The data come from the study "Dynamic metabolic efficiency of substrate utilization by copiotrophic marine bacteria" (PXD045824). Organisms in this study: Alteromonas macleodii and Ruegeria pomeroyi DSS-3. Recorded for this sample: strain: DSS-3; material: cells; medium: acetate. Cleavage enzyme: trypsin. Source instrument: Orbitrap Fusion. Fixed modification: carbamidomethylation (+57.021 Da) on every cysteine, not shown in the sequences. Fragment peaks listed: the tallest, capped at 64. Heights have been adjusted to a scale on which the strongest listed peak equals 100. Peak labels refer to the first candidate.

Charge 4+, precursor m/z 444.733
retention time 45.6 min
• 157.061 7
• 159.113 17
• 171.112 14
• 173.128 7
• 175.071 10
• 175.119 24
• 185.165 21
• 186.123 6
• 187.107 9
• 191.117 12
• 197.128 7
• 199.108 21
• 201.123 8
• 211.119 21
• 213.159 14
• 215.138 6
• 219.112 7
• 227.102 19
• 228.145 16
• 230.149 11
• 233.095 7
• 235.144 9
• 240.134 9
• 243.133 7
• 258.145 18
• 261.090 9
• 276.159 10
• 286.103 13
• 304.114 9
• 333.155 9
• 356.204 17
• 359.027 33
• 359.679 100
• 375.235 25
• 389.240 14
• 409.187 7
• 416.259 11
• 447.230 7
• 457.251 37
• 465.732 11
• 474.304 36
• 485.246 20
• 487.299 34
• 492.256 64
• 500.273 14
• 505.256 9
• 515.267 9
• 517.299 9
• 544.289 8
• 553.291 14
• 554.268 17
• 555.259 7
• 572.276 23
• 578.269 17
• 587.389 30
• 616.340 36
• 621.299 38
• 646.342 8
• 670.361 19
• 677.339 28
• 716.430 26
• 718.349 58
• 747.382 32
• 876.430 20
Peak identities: b(2)-NH3 at 211.119, b(2) at 228.145, y(2)-H2O at 258.145, y(2) at 276.159, b(3) at 356.204, y(3) at 389.240, a(4) at 457.251, b(4) at 485.246, y(4)-NH3 at 500.273, b(9) 2+ at 515.267, y(4) at 517.299, y(9)-H2O 2+ at 544.289, y(9) 2+ at 553.291, b(5)-H2O at 554.268, b(5)-NH3 at 555.259, b(5) at 572.276, b(11)-H2O 2+ at 621.299, y(5) at 646.342, y(6) at 747.382, y(7) at 876.430
Match: ARQESVTKETEQLEK
Probability: 99%
Other candidates: n/a
Modifications: none; Formula: C73H126N22O29; Backbone bonds with an ion: 11 of 14; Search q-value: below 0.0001; Source protein: Membrane fusion protein (MFP) family protein (SPO3729, Q5LM35); Species: Ruegeria pomeroyi; Measured neutral mass: 1774.903 Da; Stretches of unproven order: A1-R2, T7-K8, E14-K15